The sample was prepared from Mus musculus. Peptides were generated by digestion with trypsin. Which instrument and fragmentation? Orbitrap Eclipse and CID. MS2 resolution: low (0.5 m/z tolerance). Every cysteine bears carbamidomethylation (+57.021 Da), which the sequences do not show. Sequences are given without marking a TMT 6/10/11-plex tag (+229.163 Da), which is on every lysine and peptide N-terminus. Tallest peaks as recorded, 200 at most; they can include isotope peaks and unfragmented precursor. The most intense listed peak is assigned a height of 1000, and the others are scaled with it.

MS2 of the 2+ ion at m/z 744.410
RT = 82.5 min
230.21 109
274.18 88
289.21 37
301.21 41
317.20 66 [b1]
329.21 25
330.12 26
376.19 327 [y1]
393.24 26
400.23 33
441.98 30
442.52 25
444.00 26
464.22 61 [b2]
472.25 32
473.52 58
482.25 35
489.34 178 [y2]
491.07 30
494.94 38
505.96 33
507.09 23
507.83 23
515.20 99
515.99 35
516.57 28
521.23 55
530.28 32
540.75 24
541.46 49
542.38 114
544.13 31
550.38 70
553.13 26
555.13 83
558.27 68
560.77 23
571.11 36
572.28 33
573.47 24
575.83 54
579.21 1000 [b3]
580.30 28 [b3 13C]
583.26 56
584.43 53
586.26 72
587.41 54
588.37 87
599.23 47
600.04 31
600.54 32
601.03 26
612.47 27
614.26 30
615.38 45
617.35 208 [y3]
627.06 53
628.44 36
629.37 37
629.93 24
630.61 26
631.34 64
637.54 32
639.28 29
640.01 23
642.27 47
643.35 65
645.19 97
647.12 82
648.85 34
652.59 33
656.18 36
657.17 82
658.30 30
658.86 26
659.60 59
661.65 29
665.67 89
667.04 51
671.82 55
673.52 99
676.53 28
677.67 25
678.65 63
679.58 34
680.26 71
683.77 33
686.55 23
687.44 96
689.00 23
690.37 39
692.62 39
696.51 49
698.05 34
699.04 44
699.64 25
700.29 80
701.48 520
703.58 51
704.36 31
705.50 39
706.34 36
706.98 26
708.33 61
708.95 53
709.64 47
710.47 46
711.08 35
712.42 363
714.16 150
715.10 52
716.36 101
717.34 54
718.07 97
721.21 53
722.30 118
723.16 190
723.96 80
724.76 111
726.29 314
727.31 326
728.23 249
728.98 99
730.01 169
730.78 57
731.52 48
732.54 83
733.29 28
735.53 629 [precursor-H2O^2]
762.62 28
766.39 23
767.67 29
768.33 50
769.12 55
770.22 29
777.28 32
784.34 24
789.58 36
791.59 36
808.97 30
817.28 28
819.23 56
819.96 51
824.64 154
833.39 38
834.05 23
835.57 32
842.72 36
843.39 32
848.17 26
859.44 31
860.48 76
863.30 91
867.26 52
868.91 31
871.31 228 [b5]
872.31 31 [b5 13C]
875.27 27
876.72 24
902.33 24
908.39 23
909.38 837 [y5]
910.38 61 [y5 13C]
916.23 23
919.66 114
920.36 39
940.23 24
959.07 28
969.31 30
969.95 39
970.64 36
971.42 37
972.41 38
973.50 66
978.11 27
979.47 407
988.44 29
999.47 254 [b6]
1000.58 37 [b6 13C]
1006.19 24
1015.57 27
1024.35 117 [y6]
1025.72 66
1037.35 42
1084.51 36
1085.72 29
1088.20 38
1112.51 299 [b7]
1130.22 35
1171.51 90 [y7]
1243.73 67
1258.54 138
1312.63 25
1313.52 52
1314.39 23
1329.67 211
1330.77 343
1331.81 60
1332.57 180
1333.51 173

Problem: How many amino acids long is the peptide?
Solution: The peptide is 8 residues long.

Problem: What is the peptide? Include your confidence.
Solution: SFDYEQIK
Confidence in the match: 99%